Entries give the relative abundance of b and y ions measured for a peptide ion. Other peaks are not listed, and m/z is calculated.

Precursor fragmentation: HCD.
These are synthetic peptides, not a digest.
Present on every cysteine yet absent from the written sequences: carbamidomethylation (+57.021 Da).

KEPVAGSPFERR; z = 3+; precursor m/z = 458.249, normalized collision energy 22
166.114 3 y2^2
258.145 3 b2
424.722 2 y7^2
460.241 4 y8^2
509.775 2 y9^2
558.301 100 y10^2
622.823 24 y11^2

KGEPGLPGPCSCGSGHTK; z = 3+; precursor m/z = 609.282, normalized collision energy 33
147.113 43 y1
186.124 16 b2
248.160 20 y2
315.166 30 b3
340.192 5 b7^2
368.703 4 b8^2
385.219 5 y3
412.219 5 b4
442.241 11 y4
469.241 22 b5
497.245 4 b10^2
529.273 7 y5
545.724 36 y10^2
574.235 12 y11^2
582.325 100 b6
586.294 35 y6
622.761 47 y12^2
736.399 62 b8
746.325 30 y7
833.357 58 y8
849.372 5 y17^2
993.388 20 y9
1090.440 9 y10
1147.462 12 y11
1244.515 6 y12

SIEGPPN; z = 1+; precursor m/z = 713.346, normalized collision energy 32
201.123 6 b2
230.114 24 y2
327.166 100 y3
384.188 25 y4
387.187 2 b4
484.240 2 b5
513.230 5 y5
581.293 2 b6

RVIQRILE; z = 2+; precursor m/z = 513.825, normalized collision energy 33
148.060 32 y1
261.145 46 y2
327.214 75 b5^2
369.261 35 b3
383.756 38 b6^2
440.298 100 b7^2
497.319 26 b4
658.388 15 y5
771.472 56 y6
870.541 70 y7

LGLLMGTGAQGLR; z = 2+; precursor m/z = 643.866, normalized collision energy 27
171.113 5 b2
175.119 4 y1
284.197 58 b3
345.224 5 y3
397.281 15 b4
445.729 3 y9^2
473.283 5 y4
502.271 7 y10^2
528.321 7 b5
544.320 4 y5
558.813 3 y11^2
585.343 1 b6
601.342 21 y6
686.391 1 b7
702.389 16 y7
759.411 100 y8
890.451 84 y9
1003.535 23 y10
1116.619 1 y11
1173.641 3 y12

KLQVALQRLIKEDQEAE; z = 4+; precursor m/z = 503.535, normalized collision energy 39
148.060 100 y1
219.098 13 y2
242.186 12 b2
370.245 16 b3
469.313 41 b4
474.305 3 b12^3
512.647 8 b13^3
525.843 31 b9^2
540.350 10 b5
555.333 2 b14^3
582.385 45 b10^2
646.432 5 b11^2
653.434 4 b6
710.954 7 b12^2
768.467 9 b13^2
781.493 2 b7
1050.678 3 b9
1163.762 4 b10

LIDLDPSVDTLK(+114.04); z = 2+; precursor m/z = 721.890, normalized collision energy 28
227.175 61 b2
261.156 63 y1
342.202 82 b3
374.240 22 y2
437.237 2 y7^2
455.286 10 b4
475.287 16 y3
494.751 1 y8^2
570.313 40 b5
590.314 26 y4
665.348 3 y11^2
689.383 5 y5
754.398 1 b7
776.415 4 y6
853.467 4 b8
873.468 100 y7
968.494 2 b9
988.495 29 y8
1069.541 4 b10
1101.579 11 y9
1182.625 3 b11
1216.606 47 y10
1329.690 2 y11

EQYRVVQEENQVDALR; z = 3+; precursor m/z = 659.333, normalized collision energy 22
175.119 17 y1
258.108 22 b2
359.240 17 y3
408.222 22 y7^2
452.238 17 b7^2
474.267 94 y4
516.759 17 b8^2
573.336 100 y5
581.280 22 b9^2
601.294 17 y10^2
638.302 22 b10^2
650.828 39 y11^2
701.394 39 y6
702.331 50 b11^2
751.865 17 b12^2
775.410 33 b6
815.437 72 y7
859.945 28 y14^2
903.468 17 b7
944.480 28 y8
1032.511 6 b8
1073.522 22 y9
1161.553 11 b9

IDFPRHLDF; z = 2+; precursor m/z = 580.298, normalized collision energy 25
166.086 25 y1
229.118 27 b2
281.113 13 y2
376.187 6 b3
383.703 21 b6^2
392.709 9 y6^2
394.197 4 y3
440.245 15 b7^2
466.243 100 y7^2
497.759 76 b8^2
523.756 21 y8^2
531.256 3 y4
629.341 4 b5
687.357 4 y5
766.399 22 b6
784.410 48 y6
931.478 19 y7
1046.505 20 y8